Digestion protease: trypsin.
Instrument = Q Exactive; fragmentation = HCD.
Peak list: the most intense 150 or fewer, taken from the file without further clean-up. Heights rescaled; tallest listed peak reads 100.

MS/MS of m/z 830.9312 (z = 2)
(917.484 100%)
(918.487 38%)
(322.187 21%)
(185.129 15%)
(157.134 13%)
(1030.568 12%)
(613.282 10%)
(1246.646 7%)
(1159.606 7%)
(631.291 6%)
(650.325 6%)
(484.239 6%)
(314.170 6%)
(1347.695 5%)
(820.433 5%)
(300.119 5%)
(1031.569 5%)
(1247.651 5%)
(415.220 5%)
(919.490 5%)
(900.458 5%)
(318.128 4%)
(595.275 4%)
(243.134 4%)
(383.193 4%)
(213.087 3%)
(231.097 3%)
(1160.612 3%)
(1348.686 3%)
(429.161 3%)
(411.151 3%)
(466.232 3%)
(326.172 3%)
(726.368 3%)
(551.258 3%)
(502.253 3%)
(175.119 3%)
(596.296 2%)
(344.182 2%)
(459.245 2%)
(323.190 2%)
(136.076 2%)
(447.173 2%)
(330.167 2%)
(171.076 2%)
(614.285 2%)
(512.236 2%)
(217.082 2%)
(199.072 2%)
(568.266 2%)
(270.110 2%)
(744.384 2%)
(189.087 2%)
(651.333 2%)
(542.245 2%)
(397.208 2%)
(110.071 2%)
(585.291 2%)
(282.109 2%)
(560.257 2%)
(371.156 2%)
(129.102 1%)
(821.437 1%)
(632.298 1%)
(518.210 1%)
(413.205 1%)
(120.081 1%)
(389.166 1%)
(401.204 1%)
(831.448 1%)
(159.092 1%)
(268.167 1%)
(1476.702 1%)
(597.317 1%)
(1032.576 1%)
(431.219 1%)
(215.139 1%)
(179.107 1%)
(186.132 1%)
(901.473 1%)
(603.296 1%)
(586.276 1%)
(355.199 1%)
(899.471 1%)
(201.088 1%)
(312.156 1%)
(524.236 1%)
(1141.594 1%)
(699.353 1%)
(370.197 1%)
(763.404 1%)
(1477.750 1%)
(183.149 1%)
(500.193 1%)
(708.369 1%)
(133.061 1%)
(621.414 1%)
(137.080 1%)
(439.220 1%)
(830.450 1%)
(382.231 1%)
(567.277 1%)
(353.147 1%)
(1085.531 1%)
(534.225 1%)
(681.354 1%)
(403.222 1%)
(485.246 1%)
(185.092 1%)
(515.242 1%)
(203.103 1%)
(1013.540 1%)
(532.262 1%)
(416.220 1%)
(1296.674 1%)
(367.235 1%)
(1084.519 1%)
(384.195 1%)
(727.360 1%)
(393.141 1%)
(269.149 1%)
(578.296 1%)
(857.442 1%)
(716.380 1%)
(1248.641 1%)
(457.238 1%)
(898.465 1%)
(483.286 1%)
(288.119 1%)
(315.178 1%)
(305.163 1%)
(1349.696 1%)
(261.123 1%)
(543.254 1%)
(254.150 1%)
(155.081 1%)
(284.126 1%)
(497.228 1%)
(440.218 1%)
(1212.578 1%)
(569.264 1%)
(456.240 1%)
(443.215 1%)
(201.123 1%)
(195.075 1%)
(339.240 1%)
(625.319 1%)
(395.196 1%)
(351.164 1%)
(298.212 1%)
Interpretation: ALETSEIPGIVNDFR [99%]
Modified residues: none; Chemical formula: C73H117N19O25; Monoisotopic mass: 1659.8468 Da; Precursor error: +0.6 ppm; Bonds covered: 12 of 14; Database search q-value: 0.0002; Order not fixed by the main ion series: A1-L2, N12-D13
Explained peaks: 917.484: y8, 918.487: y8 iso1, 322.187: y2, 185.129: b2, 157.134: a2, 1030.568: y9, 613.282: b6-H2O, 1246.646: y11, 1159.606: y10, 631.291: b6, 650.325: y5, 484.239: b5-H2O, 314.170: b3, 1347.695: y12, 820.433: y7, 300.119: ETS-H2O internal, 1031.569: y9 iso1, 1247.651: y11 iso1, 415.220: b4, 919.490: y8 iso2, 900.458: y8-NH3, 318.128: ETS internal, 243.134: LE internal, 213.087: ET-H2O internal, 231.097: ET internal, 1160.612: y10 iso1, 326.172: LET-H2O internal, 726.368: b7-H2O, 551.258: y4, 502.253: b5, 175.119: y1, 344.182: LET internal, 459.245: y8²⁺, 323.190: y2 iso1, 447.173: ETSE internal, 330.167: SEI internal, 171.076: TS-H2O internal, 614.285: b6-H2O iso1, 217.082: SE internal, 199.072: SE-H2O internal, 744.384: b7, 189.087: TS internal, 651.333: y5 iso1, 397.208: b4-H2O, 821.437: y7 iso1, 632.298: b6 iso1, 120.081: immonium F, 268.167: IPG internal, 1032.576: y9 iso2, 215.139: LE-CO internal, 186.132: b2 iso1, 603.296: a6, 899.471: y8-H2O, 312.156: SEI-H2O internal, 1141.594: y10-H2O, 763.404: y6, 534.225: y4-NH3, 485.246: b5-H2O iso1, 203.103: ET-CO internal, 1013.540: y9-NH3, 416.220: b4 iso1, 367.235: PGIV internal, 716.380: a7, 305.163: y2-NH3, 155.081: PG internal